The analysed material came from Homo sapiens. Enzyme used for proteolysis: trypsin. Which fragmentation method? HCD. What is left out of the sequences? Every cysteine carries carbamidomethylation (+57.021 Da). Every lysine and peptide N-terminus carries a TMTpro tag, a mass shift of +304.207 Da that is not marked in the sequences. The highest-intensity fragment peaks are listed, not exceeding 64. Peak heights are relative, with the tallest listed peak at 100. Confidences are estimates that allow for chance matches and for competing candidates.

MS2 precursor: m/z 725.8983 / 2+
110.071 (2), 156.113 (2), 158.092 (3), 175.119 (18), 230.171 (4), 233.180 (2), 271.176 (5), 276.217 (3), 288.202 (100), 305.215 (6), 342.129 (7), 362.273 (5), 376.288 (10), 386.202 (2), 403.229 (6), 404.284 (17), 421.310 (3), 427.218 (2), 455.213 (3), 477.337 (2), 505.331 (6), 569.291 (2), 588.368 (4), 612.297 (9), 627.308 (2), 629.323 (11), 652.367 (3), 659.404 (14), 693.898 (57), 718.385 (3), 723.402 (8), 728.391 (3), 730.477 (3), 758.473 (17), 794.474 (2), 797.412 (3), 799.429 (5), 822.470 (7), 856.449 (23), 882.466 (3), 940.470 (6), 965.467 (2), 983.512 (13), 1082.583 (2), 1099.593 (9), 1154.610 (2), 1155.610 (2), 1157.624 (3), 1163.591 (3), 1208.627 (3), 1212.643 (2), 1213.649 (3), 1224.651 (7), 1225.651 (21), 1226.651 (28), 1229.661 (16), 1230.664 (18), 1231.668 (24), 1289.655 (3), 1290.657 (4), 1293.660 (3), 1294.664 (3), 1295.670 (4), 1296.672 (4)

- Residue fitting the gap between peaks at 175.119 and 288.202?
  The step is 113.083; leucine or isoleucine (L/I) has residue mass 113.084 and matches it.

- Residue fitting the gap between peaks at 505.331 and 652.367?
  Difference 147.036, in line with methionine (M) with oxidation (residue mass 147.035).

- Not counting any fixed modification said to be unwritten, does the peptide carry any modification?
  Affirmative: oxidation on M3.

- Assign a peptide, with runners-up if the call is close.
  1) VTM(ox)AVPEDLR (confidence 0.99)

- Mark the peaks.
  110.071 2 n/a
156.113 2 n/a
158.092 3 y1-NH3
175.119 18 y1
230.171 4 n/a
233.180 2 n/a
271.176 5 y2-NH3
276.217 3 n/a
288.202 100 y2
305.215 6 tag ion
342.129 7 internal PED
362.273 5 n/a
376.288 10 a1
386.202 2 y3-NH3
403.229 6 y3
404.284 17 b1
421.310 3 n/a
427.218 2 n/a
455.213 3 internal PEDL
477.337 2 a2
505.331 6 b2
569.291 2 n/a
588.368 4 b3-CH4SO
612.297 9 y5-NH3
627.308 2 n/a
629.323 11 y5
652.367 3 b3
659.404 14 b4-CH4SO
693.898 57 prec-CH4SO++
718.385 3 n/a
723.402 8 b4
728.391 3 y6
730.477 3 n/a
758.473 17 b5-CH4SO
794.474 2 a5
797.412 3 n/a
799.429 5 y7
822.470 7 b5
856.449 23 n/a
882.466 3 y8-CH4SO
940.470 6 n/a
965.467 2 n/a
983.512 13 y9-CH4SO
1082.583 2 n/a
1099.593 9 b8-CH4SO
1154.610 2 n/a
1155.610 2 n/a
1157.624 3 n/a
1163.591 3 b8
1208.627 3 n/a
1212.643 2 n/a
1213.649 3 n/a
1224.651 7 n/a
1225.651 21 n/a
1226.651 28 n/a
1229.661 16 n/a
1230.664 18 n/a
1231.668 24 n/a
1289.655 3 n/a
1290.657 4 n/a
1293.660 3 n/a
1294.664 3 n/a
1295.670 4 n/a
1296.672 4 n/a

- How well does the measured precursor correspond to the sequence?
  Error in ppm: -0.1 (calculated m/z 725.8984).

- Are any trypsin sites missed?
  No missed sites.